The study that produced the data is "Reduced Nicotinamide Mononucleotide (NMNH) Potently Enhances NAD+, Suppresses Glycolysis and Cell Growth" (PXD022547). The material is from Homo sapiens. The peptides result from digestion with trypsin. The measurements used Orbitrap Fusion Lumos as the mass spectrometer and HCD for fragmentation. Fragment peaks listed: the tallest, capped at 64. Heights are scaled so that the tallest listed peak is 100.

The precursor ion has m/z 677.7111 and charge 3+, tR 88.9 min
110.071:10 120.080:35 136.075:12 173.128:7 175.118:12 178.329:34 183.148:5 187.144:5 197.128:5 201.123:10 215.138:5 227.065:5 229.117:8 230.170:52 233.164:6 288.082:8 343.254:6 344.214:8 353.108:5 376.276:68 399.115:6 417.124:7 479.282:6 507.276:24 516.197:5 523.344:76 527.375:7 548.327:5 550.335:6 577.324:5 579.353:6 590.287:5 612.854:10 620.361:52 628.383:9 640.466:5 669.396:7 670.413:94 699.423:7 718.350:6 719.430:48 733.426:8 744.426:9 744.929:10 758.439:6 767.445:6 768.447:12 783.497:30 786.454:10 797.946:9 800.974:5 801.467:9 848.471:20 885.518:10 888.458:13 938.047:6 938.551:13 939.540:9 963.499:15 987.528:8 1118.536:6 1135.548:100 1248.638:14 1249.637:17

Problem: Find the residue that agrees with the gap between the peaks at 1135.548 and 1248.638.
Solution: The distance between the peaks is 113.090, which fits the residue mass of leucine or isoleucine (L/I), 113.084.

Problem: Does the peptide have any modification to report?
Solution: Yes. Modification(s): a TMT 6/10/11-plex tag on the N-terminus and a TMT 6/10/11-plex tag on K13.

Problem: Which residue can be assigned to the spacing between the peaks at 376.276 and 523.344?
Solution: Taking the difference yields 147.068, in agreement with phenylalanine (F), residue mass 147.068.

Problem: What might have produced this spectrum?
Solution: (tmt)-NYIVEDGDIIFFK(tmt) (99%)

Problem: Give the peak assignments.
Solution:
- 376.28: y1
- 523.34: y2
- 670.41: y3
- 783.50: y4
- 344.21: b1
- 507.28: b2
- 620.36: b3
- 719.43: b4
- 848.47: b5
- 963.50: b6
- 1135.55: b8
- 1248.64: b9
- 479.28: a2
- 201.12: internal VE-CO
- 229.12: internal VE
- 288.08: internal DGD
- 417.12: internal EDGD
- 120.08: Imm-F
- 136.08: Imm-Y
- 230.17: tag ion
- 1249.64: b9 M+1

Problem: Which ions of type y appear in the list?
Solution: y1, y2, y3 and y4.

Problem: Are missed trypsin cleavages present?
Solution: No missed sites.

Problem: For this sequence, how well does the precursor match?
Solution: The theoretical value, m/z 677.7116, yields a relative error of -0.8 ppm.

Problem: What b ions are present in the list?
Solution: b1, b2, b3, b4, b5, b6, b8 and b9.